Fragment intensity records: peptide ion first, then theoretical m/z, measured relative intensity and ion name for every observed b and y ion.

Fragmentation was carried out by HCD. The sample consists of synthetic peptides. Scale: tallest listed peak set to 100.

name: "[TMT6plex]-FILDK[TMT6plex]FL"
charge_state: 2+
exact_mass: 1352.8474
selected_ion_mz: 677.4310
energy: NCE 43
peaks:
  377.239: 95  # b1
  490.323: 74  # b2
  538.349: 17  # b5++
  603.407: 30  # b3
  636.428: 76  # y3
  718.434: 100  # b4
  751.455: 36  # y4
  864.539: 35  # y5
  977.623: 20  # y6

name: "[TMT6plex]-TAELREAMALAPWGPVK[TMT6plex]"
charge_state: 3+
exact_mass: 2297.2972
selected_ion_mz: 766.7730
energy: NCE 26
peaks:
  286.702: 6  # y3++
  315.213: 2  # y4++
  331.218: 1  # b1
  376.276: 10  # y1
  400.745: 2  # b5++
  408.252: 3  # y5++
  456.779: 78  # y6++
  465.266: 2  # b6++
  475.344: 2  # y2
  492.297: 15  # y7++
  500.785: 1  # b7++
  531.298: 11  # b3
  566.305: 3  # b8++
  572.397: 29  # y3
  601.824: 7  # b9++
  629.418: 30  # y4
  644.382: 2  # b4
  658.366: 22  # b10++
  693.884: 100  # b11++
  742.411: 12  # b12++
  815.498: 9  # y5
  835.450: 20  # b13++
  863.961: 33  # b14++
  884.511: 16  # y14++
  912.550: 42  # y6
  962.022: 5  # b16++
  983.588: 6  # y7
  1202.640: 1  # b9
  1315.724: 4  # b10
  1386.761: 23  # b11

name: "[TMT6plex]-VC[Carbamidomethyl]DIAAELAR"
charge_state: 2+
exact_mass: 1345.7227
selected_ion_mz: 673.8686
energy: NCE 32
peaks:
  175.119: 93  # y1
  246.156: 9  # y2
  329.239: 39  # b1
  359.240: 42  # y3
  488.283: 4  # y4
  489.269: 12  # b2
  559.320: 9  # y5
  604.296: 100  # b3
  630.357: 17  # y6

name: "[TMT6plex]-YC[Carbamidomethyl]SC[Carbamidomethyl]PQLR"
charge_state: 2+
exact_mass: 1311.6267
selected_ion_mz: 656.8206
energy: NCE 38
peaks:
  175.119: 100  # y1
  288.203: 11  # y2
  393.234: 33  # b1
  513.314: 33  # y4
  553.264: 28  # b2
  640.296: 33  # b3
  673.345: 11  # y5
  760.377: 22  # y6
  800.327: 100  # b4
  920.408: 39  # y7
  1025.438: 33  # b6

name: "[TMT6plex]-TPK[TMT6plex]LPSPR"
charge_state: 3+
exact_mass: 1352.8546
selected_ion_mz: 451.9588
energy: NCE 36
peaks:
  175.119: 23  # y1
  228.632: 1  # y4++
  272.172: 9  # y2
  331.218: 34  # b1
  359.204: 3  # y3
  393.268: 45  # b3++
  449.810: 75  # b4++
  456.257: 29  # y4
  463.803: 2  # y6++
  498.336: 4  # b5++
  512.329: 100  # y7++
  541.852: 57  # b6++
  569.341: 11  # y5
  1023.651: 8  # y7

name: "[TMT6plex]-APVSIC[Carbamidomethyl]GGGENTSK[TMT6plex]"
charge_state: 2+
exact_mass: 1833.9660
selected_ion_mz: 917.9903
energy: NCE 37
peaks:
  301.207: 100  # b1
  376.276: 30  # y1
  398.260: 13  # b2
  463.308: 25  # y2
  497.328: 25  # b3
  564.355: 17  # y3
  569.772: 2  # y9++
  584.361: 38  # b4
  678.398: 24  # y4
  697.445: 12  # b5
  767.890: 5  # y13++
  807.441: 6  # y5
  857.475: 10  # b6
  864.462: 11  # y6
  914.497: 3  # b7
  921.484: 15  # y7
  978.505: 37  # y8
  1028.540: 4  # b9
  1138.536: 45  # y9
  1157.582: 7  # b10
  1251.620: 12  # y10
  1271.625: 7  # b11
  1338.652: 24  # y11
  1372.673: 2  # b12
  1437.720: 5  # y12
  1459.705: 2  # b13
  1534.773: 38  # y13

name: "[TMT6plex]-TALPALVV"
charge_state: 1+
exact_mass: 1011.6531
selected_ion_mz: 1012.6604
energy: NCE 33
peaks:
  331.218: 11  # b1
  402.255: 59  # b2
  498.329: 9  # y5
  515.339: 100  # b3
  612.392: 4  # b4
  683.429: 24  # b5
  796.513: 33  # b6
  895.581: 14  # b7

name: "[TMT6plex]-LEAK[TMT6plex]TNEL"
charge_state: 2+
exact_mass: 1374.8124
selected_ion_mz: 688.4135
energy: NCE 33
peaks:
  343.254: 34  # b1
  450.800: 22  # b4++
  472.297: 30  # b2
  501.323: 15  # b5++
  543.334: 9  # b3
  558.345: 33  # b6++
  622.866: 100  # b7++
  833.493: 9  # y5
  904.530: 21  # y6
  1033.573: 26  # y7